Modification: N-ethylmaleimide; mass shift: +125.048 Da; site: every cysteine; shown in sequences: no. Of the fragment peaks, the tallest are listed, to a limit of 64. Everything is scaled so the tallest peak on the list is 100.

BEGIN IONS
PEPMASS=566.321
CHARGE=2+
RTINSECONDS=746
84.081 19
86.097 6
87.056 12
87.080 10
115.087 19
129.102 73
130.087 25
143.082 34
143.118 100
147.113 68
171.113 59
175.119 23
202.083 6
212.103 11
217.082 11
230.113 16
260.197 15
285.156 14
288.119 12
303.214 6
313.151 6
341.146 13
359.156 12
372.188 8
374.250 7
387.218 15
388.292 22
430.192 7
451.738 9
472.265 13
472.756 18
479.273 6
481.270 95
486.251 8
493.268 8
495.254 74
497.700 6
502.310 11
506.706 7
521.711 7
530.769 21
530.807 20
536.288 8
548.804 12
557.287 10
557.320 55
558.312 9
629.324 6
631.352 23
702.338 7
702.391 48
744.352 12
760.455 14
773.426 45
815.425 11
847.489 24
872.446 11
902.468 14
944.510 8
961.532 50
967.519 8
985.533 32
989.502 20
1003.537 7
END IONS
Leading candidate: AVNSKEDKLK
Match probability: 99%
Next best: none in contention
Modifications: none; Calculated mass: 1130.6295 Da; Taxon: Drosophila melanogaster; Precursor neutral mass: 1130.627 Da
Fragment annotation: 147.113 (y(1)) | 260.197 (y(2)) | 388.292 (y(3)) | 760.455 (y(6)) | 847.489 (y(7)) | 961.532 (y(8)) | 481.270 (y(8)^2) | 530.807 (y(9)^2) | 171.113 (b(2)) | 285.156 (b(3)) | 372.188 (b(4)) | 629.324 (b(6)) | 744.352 (b(7)) | 872.446 (b(8)) | 985.533 (b(9)) | 493.268 (b(9)^2) | 129.102 (y(1)-H2O) | 130.087 (y(1)-NH3) | 944.510 (y(8)-NH3) | 472.265 (y(8)-H2O^2) | 472.756 (y(8)-NH3^2) | 967.519 (b(9)-H2O) | 143.118 (a(2)) | 557.320 (prec-H2O^2) | 202.083 (internal NS) | 84.081 (imm. K-NH3) | 86.097 (imm. L/I) | 87.056 (imm. N)

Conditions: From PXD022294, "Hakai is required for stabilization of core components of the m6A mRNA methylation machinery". Organism: Drosophila melanogaster. The sample: strain: S2R+; material: cells; genotype: control knockdown (lacZ dsRNA). Digestion of the proteins employed trypsin. Fragmentation: HCD; instrument: Q Exactive Plus.